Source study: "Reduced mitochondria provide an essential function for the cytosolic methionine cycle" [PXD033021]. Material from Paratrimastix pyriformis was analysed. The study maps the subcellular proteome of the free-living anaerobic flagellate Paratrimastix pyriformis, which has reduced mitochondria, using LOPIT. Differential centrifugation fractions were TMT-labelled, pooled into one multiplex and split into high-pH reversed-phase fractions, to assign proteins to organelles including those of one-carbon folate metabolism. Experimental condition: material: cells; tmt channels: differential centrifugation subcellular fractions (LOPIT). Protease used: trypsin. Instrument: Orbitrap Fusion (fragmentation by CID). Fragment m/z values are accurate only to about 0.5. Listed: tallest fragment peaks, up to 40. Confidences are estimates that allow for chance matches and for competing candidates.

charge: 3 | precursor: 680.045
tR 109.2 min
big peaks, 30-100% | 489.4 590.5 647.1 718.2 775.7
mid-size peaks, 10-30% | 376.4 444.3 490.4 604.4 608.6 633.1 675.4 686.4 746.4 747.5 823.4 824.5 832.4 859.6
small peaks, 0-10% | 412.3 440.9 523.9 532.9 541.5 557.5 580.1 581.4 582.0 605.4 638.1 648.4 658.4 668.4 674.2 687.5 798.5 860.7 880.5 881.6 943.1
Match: [TMT6plex]-VDLEHGPSDLAADLK[TMT6plex]
Probability: 0.99
Modifications: a TMT 6/10/11-plex tag on the N-terminus and a TMT 6/10/11-plex tag on K15 | Formula: C84[13C]8H150N20[15N]2O29 | Calculated monoisotopic mass: 2037.1148 Da | Matched intensity: 87% | Protein: 40S ribosomal protein S7 (PAPYR_4824, A0ABQ8UJ93) | Organism: Paratrimastix pyriformis | Neutral mass: 2037.113 Da | Specificity: one end was not made by the enzyme | Order not fixed by the main ion series: V1-D2, L3-E4, P7-S8
Interpreted peaks:
376.4 y1
412.3 b5 2+
440.9 b6 2+
444.3 b2
489.4 y2
490.4 y2 13C
523.9 b8-H2O 2+
532.9 b8 2+
580.1 y9 2+
590.5 b9 2+
604.4 y3
605.4 y3 13C
608.6 y10 2+
647.1 b10 2+
674.2 precursor-H2O 3+
675.4 y4
686.4 b4
687.5 b4 13C
718.2 b12 2+
746.4 y5
747.5 y5 13C
775.7 b13 2+
823.4 b5
832.4 b14 2+
859.6 y6
860.7 y6 13C
880.5 b6
881.6 b6 13C